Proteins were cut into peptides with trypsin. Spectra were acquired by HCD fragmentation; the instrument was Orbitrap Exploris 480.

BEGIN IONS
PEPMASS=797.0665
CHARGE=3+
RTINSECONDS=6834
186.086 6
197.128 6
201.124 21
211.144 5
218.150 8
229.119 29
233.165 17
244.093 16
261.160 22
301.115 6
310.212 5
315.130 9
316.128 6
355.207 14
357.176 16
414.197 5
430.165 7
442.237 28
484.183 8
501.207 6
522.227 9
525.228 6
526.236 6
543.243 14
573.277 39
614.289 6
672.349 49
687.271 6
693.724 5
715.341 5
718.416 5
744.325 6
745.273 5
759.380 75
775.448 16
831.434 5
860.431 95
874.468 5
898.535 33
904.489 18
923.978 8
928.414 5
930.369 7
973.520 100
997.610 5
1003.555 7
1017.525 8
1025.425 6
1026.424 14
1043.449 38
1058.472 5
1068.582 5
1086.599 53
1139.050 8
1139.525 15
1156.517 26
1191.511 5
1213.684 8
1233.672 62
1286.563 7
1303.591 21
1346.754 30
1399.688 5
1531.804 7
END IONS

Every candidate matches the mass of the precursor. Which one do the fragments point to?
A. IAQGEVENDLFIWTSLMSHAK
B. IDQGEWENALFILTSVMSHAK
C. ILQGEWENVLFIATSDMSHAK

Result: B, IDQGEWENALFILTSVMSHAK. Match counts for b and y ions: 4 for A, 20 for B and 4 for C.

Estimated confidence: 0.99
Assignments: 186.086 internal QG; 201.124 a2; 218.150 y2; 229.119 b2; 233.165 internal LF-CO; 244.093 internal DQ; 261.160 internal LF; 301.115 internal DQG; 315.130 internal QGE; 316.128 internal EW; 355.207 y3; 357.176 b3; 414.197 b4; 442.237 y4; 501.207 internal QGEW; 525.228 b5-H2O; 543.243 b5; 573.277 y5; 672.349 y6; 759.380 y7; 860.431 y8; 923.978 y16++; 973.520 y9; 1025.425 b9-H2O; 1026.424 b9-NH3; 1043.449 b9; 1068.582 y10-H2O; 1086.599 y10; 1156.517 b10; 1233.672 y11; 1286.563 b11-NH3; 1303.591 b11; 1346.754 y12; 1531.804 y14